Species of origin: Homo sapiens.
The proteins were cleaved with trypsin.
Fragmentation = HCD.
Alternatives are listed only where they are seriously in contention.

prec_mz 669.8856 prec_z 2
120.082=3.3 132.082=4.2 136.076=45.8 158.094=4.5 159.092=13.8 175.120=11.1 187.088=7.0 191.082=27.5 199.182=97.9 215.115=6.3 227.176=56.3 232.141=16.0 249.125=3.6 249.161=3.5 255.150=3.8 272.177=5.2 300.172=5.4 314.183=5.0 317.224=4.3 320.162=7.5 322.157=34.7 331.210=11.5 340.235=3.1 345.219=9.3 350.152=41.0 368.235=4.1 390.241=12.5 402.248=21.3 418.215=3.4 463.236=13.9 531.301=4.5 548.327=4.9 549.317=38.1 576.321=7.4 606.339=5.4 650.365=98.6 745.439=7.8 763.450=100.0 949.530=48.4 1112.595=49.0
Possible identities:
* LIYWLTFAVGR, firm, 99%
PTMs: none; Molecular formula: C67H99N15O14; Theoretical neutral mass: 1337.7496 Da; Taxon: Homo sapiens; Order not shown by the fragments: none
Peaks accounted for:
763.450: y7
650.365: y6
199.182: a2
227.176: b2
1112.595: y9
949.530: y8
136.076: imm. Y
350.152: int. YW
549.317: y5
322.157: int. YW-CO
402.248: y4
232.141: y2
463.236: int. IYW
159.092: imm. W
390.241: b3
331.210: y3
175.120: y1
745.439: y7-H2O
320.162: int. TFA
576.321: b4
215.115: y2-NH3
300.172: int. WL
272.177: int. WL-CO
314.183: y3-NH3
548.327: a4
158.094: y1-NH3
249.125: int. TF
120.082: imm. F